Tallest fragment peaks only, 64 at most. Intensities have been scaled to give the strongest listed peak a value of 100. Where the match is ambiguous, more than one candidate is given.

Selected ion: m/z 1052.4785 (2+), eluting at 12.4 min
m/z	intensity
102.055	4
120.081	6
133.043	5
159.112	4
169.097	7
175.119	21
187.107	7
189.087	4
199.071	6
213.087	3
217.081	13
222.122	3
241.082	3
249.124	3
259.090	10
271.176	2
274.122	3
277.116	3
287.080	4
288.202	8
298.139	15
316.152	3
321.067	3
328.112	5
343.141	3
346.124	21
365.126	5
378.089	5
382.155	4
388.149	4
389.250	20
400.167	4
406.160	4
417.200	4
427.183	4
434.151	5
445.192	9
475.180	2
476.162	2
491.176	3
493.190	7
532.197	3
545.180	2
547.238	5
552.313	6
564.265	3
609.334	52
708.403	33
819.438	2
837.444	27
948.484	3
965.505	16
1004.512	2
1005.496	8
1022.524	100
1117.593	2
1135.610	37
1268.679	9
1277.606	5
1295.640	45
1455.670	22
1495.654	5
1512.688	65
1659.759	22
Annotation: immonium E 102.055, immonium F 120.081, immonium C(cam) 133.043, a2 159.112, b2-H2O 169.097, y1 175.119, b2 187.107, internal SE-CO 189.087, internal SE-H2O 199.071, internal SE 217.081, internal EE-H2O 241.082, internal EF-CO 249.124, internal EE 259.090, y2-NH3 271.176, internal C[Carbamidomethyl]L 274.122, internal EF 277.116, y2 288.202, b3-H2O 298.139, b3 316.152, internal C[Carbamidomethyl]C[Carbamidomethyl] 321.067, internal SEE-H2O 328.112, internal SEE 346.124, internal FGC[Carbamidomethyl] 365.126, internal GC[Carbamidomethyl]C[Carbamidomethyl] 378.089, internal EEF-H2O 388.149, y3 389.250, internal EEF 406.160, a4 417.200, b4-H2O 427.183, internal C[Carbamidomethyl]C[Carbamidomethyl]L 434.151, b4 445.192, internal GC[Carbamidomethyl]C[Carbamidomethyl]L 491.176, internal SEEF 493.190, y4 552.313, y5 609.334, y6 708.403, y7-H2O 819.438, y7 837.444, y8-NH3 948.484, y8 965.505, y9-H2O 1004.512, y9-NH3 1005.496, y9 1022.524, y10-H2O 1117.593, y10 1135.610, y11 1295.640, y12 1455.670, y13-NH3 1495.654, y13 1512.688, y14 1659.759
Ranked matches:
* VSEEFGC[Carbamidomethyl]C[Carbamidomethyl]LGQEVGYTIR [99%]
Mods: carbamidomethylation on C7 and carbamidomethylation on C8
Formula: C89H138N24O31S2
Theoretical neutral mass: 2102.9401 Da
Explained intensity: 93%
Bond coverage: 16 of 17
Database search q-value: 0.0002
Observed mass: 2102.942 Da
Order not shown by the fragments: V1-S2

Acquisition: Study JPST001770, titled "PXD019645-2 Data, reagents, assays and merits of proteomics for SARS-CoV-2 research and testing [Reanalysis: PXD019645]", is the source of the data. Enzyme: trypsin. Run on Orbitrap Fusion Lumos.